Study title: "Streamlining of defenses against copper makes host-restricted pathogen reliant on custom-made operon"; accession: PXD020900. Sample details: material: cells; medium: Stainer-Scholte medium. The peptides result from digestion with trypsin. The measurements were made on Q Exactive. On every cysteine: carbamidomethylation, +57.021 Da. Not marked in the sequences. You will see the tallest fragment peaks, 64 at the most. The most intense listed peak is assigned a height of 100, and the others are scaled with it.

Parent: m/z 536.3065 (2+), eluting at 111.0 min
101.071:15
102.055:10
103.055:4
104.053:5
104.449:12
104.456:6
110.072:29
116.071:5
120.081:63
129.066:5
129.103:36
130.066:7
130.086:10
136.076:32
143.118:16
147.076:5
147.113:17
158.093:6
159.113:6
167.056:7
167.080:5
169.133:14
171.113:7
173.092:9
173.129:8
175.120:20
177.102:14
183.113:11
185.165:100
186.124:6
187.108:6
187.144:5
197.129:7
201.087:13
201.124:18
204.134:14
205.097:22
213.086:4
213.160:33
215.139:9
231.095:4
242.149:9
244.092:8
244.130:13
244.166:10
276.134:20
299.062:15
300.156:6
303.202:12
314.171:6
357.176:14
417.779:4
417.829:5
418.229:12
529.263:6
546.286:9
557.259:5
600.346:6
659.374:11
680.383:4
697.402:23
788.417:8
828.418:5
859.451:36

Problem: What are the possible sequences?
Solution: {"LVAELQDVGK": "almost certain"}

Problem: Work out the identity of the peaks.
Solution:
  101.071 imm(Q)
  102.055 imm(E)
  129.103 y1-H2O
  130.086 y1-NH3
  147.113 y1
  185.165 a2
  186.124 y2-H2O
  187.108 y2-NH3
  204.134 y2
  213.160 b2
  300.156 internal VAE
  303.202 y3
  314.171 internal AEL
  357.176 internal LQD
  418.229 y4
  529.263 y5-NH3
  546.286 y5
  659.374 y6
  788.417 y7
  859.451 y8